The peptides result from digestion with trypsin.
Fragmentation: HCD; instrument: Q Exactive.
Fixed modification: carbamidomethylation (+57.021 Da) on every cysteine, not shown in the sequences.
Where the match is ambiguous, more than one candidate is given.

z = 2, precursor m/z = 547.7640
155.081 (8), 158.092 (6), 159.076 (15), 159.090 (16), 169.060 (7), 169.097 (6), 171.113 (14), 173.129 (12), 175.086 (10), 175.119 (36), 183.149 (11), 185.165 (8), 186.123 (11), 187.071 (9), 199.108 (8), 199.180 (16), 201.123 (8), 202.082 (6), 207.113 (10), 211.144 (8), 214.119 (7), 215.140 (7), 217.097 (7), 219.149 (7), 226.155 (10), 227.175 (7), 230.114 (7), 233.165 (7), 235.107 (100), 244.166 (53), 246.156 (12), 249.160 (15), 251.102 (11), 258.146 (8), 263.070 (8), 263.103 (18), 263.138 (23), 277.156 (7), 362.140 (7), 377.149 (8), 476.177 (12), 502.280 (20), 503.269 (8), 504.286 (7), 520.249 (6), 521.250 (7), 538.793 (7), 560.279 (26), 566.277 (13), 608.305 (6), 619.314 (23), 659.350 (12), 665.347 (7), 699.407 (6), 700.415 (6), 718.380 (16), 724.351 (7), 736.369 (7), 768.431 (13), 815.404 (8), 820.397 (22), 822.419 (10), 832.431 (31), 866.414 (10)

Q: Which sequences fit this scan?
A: DFNVDM[Oxidation]IPK (99%)

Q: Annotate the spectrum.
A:
244.17: y2
504.29: y4
619.31: y5
718.38: y6
832.43: y7
263.10: b2
377.15: b3
226.16: y2-H2O
768.43: y7-CH4SO
815.40: y7-NH3
235.11: a2
362.14: internal-VDM[Oxidation]

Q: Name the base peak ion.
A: Ion: a2. m/z: 235.107. Corresponds to the first 2 residues (DF), charge 1+, minus CO.

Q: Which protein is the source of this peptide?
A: Guanosine nucleotide diphosphate dissociation inhibitor (LOC104210726, A0A1U7UZ28, Nicotiana sylvestris), residues 70 to 78 (shared; other genes: 1).

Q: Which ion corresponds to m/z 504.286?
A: m/z 504.286 is identified as y4, representing the last 4 residues (MIPK), charge 1+.

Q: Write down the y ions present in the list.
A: y2, y4, y5, y6 and y7.